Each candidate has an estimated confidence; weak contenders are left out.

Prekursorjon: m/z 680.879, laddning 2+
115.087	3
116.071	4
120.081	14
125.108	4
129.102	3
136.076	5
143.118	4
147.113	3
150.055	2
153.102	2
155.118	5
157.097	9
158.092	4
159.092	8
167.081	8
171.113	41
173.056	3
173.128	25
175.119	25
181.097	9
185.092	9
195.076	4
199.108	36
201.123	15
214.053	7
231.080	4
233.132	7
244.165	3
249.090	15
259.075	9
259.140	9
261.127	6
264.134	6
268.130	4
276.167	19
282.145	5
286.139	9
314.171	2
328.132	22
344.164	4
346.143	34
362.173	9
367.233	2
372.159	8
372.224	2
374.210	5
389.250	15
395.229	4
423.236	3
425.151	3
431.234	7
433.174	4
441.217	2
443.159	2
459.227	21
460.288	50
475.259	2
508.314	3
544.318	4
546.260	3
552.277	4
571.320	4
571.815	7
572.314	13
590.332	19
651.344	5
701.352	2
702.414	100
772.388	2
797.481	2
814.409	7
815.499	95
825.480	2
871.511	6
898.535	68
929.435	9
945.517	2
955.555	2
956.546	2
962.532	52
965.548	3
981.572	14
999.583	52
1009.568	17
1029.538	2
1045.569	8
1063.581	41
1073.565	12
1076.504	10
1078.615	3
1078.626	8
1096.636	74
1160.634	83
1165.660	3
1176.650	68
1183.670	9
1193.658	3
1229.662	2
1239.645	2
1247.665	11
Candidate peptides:
1) LSPTM[Oxidation]LLEALTR - 99%
Theoretical neutral mass: 1359.7432 Da
Explained intensity: 76%
Backbone bonds with an ion: 10 of 11
Precursor neutral mass: 1359.743 Da
Ions assigned: 175.119 = y1 +R; 276.167 = y2 +T; 389.250 = y3 +L; 460.288 = y4 +A; 702.414 = y6 +LE; 815.499 = y7 +L; 962.532 = y8 +M[Oxidation]; 1063.581 = y9 +T; 1160.634 = y10 +P; 1247.665 = y11 +S; 201.123 = b2 +LS; 546.260 = b5 +PTM[Oxidation]; 158.092 = y1-NH3; 259.140 = y2-NH3; 372.224 = y3-NH3; 571.320 = y5-H2O; 797.481 = y7-H2O; 898.535 = y8-CH4SO; 999.583 = y9-CH4SO; 1045.569 = y9-H2O; 1096.636 = y10-CH4SO; 571.815 = y10-H2O^2; 1183.670 = y11-CH4SO; 1229.662 = y11-H2O; 173.128 = a2; 157.097 = internal SP-CO; 167.081 = internal SP-H2O; 171.113 = internal PT-CO; 181.097 = internal PT-H2O; 185.092 = internal SP; 199.108 = internal PT; 231.080 = internal TM[Oxidation]-H2O; 233.132 = internal M[Oxidation]L-CO; 249.090 = internal TM[Oxidation]; 261.127 = internal M[Oxidation]L; 268.130 = internal SPT-H2O; 286.139 = internal SPT; 314.171 = internal LEA; 328.132 = internal PTM[Oxidation]-H2O; 344.164 = internal TM[Oxidation]L-H2O; 346.143 = internal PTM[Oxidation]; 362.173 = internal TM[Oxidation]L; 374.210 = internal M[Oxidation]LL; 433.174 = internal SPTM[Oxidation]; 459.227 = internal PTM[Oxidation]L; 475.259 = internal TM[Oxidation]LL; 572.314 = internal PTM[Oxidation]LL; 701.352 = internal PTM[Oxidation]LLE

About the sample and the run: The study covers Spodoptera frugiperda and Trichoplusia ni. Digested with trypsin. These are deconvoluted peaks, so an ion of higher charge, the precursor included, can appear at its 1+ m/z.